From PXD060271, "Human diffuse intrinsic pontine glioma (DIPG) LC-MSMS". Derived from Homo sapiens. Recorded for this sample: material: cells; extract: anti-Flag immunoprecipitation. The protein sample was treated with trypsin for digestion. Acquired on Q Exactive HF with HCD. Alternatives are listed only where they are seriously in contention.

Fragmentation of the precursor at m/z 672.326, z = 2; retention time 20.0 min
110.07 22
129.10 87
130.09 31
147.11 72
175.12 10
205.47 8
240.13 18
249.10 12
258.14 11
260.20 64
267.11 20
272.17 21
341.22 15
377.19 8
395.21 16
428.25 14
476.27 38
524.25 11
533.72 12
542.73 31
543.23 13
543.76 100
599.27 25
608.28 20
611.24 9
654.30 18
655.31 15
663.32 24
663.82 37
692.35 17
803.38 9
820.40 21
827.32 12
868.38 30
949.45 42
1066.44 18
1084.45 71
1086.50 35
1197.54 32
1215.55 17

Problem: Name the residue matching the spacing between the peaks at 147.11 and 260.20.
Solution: The separation is 113.09, consistent with leucine or isoleucine (L/I) at residue mass 113.08.

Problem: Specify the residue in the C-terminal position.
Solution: Lysine [K].

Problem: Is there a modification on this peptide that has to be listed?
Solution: Negative.

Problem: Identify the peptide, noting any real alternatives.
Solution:
- KEHEQTDSEIK, 0.99

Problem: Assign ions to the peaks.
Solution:
147.11 y1+
260.20 y2+
476.27 y4+
692.35 y6+
820.40 y7+
949.45 y8+
1086.50 y9+
543.76 y9++
1215.55 y10+
608.28 y10++
258.14 b2+
395.21 b3+
524.25 b4+
868.38 b7+
1084.45 b9+
542.73 b9++
1197.54 b10+
599.27 b10++
129.10 y1-H2O+
130.09 y1-NH3+
803.38 y7-NH3+
240.13 b2-H2O+
377.19 b3-H2O+
1066.44 b9-H2O+
533.72 b9-H2O++
663.32 prec-H2O++
663.82 prec-NH3++
249.10 int(EH-H2O)
267.11 int(EH)
110.07 Imm-H

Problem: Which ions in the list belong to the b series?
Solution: b2, b3, b4, b7, b9 and b10.

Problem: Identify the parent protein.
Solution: Thyroid receptor-interacting protein 11 (TRIP11, Q15643), residues 1386 to 1396.

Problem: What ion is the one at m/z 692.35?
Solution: You are looking at y6+ at m/z 692.35, which corresponds to the last 6 residues (TDSEIK), charge 1+.

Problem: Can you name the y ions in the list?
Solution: y1, y2, y4, y6, y7, y8, y9 and y10.